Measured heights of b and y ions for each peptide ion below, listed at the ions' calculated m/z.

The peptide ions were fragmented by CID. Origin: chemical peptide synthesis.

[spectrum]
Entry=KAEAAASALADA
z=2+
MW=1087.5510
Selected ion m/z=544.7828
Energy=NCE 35
# mz	Intensity	ion
200.1394	0.03	b2
205.0819	0.22	y2
271.6503	0.03	b6(2+)
276.1190	0.12	y3
315.1663	0.02	b7(2+)
329.1819	0.05	b3
350.6848	0.04	b8(2+)
389.2031	0.11	y4
400.2191	0.09	b4
407.2269	0.29	b9(2+)
442.7455	0.30	b10(2+)
460.2402	0.10	y5
471.2562	0.32	b5
500.2589	1.00	b11(2+)
618.3093	0.12	y7
629.3253	0.14	b7
689.3464	0.06	y8
700.3624	0.28	b8
760.3835	0.06	y9
813.4465	0.40	b9
884.4836	0.65	b10
889.4261	0.05	y10
960.4633	0.01	y11
999.5106	0.02	b11

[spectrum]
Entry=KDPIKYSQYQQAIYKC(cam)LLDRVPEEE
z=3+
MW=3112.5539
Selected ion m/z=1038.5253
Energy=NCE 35
# mz	Intensity	ion
454.2660	0.05	b4
503.1984	0.29	y4
582.3610	0.06	b5
602.2668	0.06	y5
690.3513	0.02	b11(2+)
694.3480	0.04	y11(2+)
725.8699	0.05	b12(2+)
745.4243	0.05	b6
758.3679	0.37	y6
775.8796	0.06	y12(2+)
782.4119	0.06	b13(2+)
832.4564	0.05	b7
863.9436	0.06	b14(2+)
867.9402	0.03	y14(2+)
873.3948	0.18	y7
927.9911	0.05	b15(2+)
960.5149	0.06	b8
986.4789	0.13	y8
995.9988	0.59	y16(2+)
1008.0064	0.09	b16(2+)
1064.5485	0.05	b17(2+)
1077.5304	0.08	y17(2+)
1099.5630	0.09	y9
1121.0905	0.13	b18(2+)
1123.5782	0.03	b9
1141.5597	0.04	y18(2+)
1178.6039	0.40	b19(2+)
1185.0757	0.37	y19(2+)
1251.6368	0.02	b10
1256.6545	0.14	b20(2+)
1259.5936	0.22	y10
1266.6074	0.63	y20(2+)
1306.1887	1.00	b21(2+)
1330.6549	0.32	y21(2+)
1354.7151	0.02	b22(2+)
1379.6954	0.03	b11
1387.1969	0.03	y22(2+)
1387.6886	0.14	y11
1419.2363	0.06	b23(2+)
1435.7233	0.75	y23(2+)
1450.7325	0.01	b12
1483.7577	0.03	b24(2+)
1493.2368	0.02	y24(2+)
1550.7520	0.12	y12
1563.8165	0.04	b13
1663.8359	0.03	y13
1726.8799	0.02	b14
1734.8730	0.02	y14

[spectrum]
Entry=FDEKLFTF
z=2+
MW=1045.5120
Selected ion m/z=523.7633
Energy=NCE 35
# mz	Intensity	ion
166.0863	0.25	y1
260.6237	0.02	b4(2+)
263.1026	0.39	b2
267.1339	0.43	y2
390.7000	0.02	b6(2+)
392.1452	0.12	b3
392.7156	0.06	y6(2+)
414.2024	0.15	y3
441.2238	0.21	b7(2+)
450.2291	0.04	y7(2+)
633.3243	0.20	b5
655.3813	0.20	y5
780.3926	0.69	b6
784.4240	1.00	y6
881.4404	0.98	b7
899.4509	0.23	y7

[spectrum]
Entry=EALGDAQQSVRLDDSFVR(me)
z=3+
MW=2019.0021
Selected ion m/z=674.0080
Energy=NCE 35
# mz	Intensity	ion
201.0870	0.01	b2
288.2030	0.02	y2
314.1711	0.02	b3
433.2243	0.01	y7(2+)
435.2714	0.04	y3
486.2195	0.01	b5
511.2749	0.52	y8(2+)
522.3035	0.11	y4
557.2566	0.03	b6
560.8091	0.16	y9(2+)
578.2913	0.03	b11(2+)
604.3251	0.30	y10(2+)
634.8333	0.02	b12(2+)
637.3304	0.14	y5
668.3544	0.09	y11(2+)
692.3468	0.02	b13(2+)
732.3837	0.48	y12(2+)
749.8602	0.05	b14(2+)
752.3574	0.13	y6
767.9023	0.63	y13(2+)
825.4157	0.42	y14(2+)
853.9265	1.00	y15(2+)
865.4414	0.09	y7
866.9105	0.03	b16(2+)
910.4685	0.31	y16(2+)
916.4447	0.01	b17(2+)
945.9871	0.02	y17(2+)
999.4742	0.01	b10